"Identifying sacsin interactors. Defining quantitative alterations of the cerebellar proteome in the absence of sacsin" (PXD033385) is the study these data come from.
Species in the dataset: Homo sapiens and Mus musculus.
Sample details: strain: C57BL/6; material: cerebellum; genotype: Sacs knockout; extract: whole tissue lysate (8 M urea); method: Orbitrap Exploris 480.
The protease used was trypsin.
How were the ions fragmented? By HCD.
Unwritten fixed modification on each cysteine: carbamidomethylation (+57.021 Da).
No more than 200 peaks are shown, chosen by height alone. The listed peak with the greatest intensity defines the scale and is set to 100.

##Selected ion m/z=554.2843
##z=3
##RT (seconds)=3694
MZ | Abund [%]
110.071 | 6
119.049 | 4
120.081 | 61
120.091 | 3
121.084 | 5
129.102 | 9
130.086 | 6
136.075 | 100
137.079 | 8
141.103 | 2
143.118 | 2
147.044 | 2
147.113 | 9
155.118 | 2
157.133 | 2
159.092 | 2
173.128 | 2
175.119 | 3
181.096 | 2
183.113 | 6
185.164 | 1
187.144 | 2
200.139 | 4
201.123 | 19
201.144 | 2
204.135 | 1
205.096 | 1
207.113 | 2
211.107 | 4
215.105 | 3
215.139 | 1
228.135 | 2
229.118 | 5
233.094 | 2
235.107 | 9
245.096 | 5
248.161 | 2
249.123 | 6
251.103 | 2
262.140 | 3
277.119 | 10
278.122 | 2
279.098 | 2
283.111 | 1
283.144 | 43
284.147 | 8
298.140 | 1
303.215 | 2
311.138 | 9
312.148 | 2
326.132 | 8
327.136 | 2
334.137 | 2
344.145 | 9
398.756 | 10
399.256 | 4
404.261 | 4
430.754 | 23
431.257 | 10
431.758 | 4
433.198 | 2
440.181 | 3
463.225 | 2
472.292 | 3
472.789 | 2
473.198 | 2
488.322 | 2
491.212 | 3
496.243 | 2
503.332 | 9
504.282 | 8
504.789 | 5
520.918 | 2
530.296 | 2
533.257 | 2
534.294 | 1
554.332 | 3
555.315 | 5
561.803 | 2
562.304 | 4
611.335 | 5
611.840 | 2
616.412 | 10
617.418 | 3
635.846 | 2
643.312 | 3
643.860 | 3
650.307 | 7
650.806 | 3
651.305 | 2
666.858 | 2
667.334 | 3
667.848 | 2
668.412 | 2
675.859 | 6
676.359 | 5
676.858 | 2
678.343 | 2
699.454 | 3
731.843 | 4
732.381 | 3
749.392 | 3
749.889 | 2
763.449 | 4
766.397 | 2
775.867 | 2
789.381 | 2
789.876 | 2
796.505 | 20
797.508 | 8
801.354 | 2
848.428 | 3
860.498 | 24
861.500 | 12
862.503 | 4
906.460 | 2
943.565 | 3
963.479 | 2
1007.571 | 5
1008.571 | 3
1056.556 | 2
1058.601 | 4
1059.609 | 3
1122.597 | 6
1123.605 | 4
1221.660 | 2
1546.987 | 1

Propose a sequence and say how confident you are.
* YFEVDFPM[Oxidation]IVTRK | very high, 99%

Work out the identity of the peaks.
120.081 imm(F), 121.084 imm(F) iso1, 129.102 y1-18, 130.086 y1-17, 136.075 imm(Y), 137.079 imm(Y) iso1, 147.113 y1, 173.128 int VT-28, 183.113 int VT-18, 201.123 int VT, 211.107 int EV-18, 215.105 int VD, 229.118 int EV, 245.096 int PM[Oxidation], 249.123 int FE-28, 277.119 int FE, 278.122 int FE iso1, 283.144 a2, 284.147 a2 iso1, 303.215 y2, 311.138 b2, 326.132 int EVD-18, 327.136 int EVD-18 iso1, 344.145 int EVD, 398.756 y7-64^2, 399.256 y7-64^2 iso1, 404.261 y3, 430.754 y7^2, 431.257 y7^2 iso1, 431.758 y7^2 iso2, 440.181 b3, 472.292 y8-64^2, 491.212 int FEVD, 503.332 y4, 504.282 y8^2, 561.803 y9^2, 611.335 y10^2, 611.840 y10^2 iso1, 616.412 y5, 617.418 y5 iso1, 643.860 y11-64^2, 666.858 y11-18^2, 667.334 y11-17^2, 675.859 y11^2, 676.359 y11^2 iso1, 676.858 y11^2 iso2, 699.454 y6-64, 749.392 y12^2, 749.889 y12^2 iso1, 763.449 y6, 796.505 y7-64, 797.508 y7-64 iso1, 801.354 b6, 860.498 y7, 861.500 y7 iso1, 862.503 y7 iso2, 943.565 y8-64, 1007.571 y8, 1008.571 y8 iso1, 1058.601 y9-64, 1059.609 y9-64 iso1, 1122.597 y9, 1123.605 y9 iso1, 1221.660 y10

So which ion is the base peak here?
The peak at m/z 136.075 comes from imm(Y), that is, the immonium ion of tyrosine.

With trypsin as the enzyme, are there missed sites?
1, after R12.

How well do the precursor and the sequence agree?
theoretical_mz=554.2850; error=-1.2 ppm.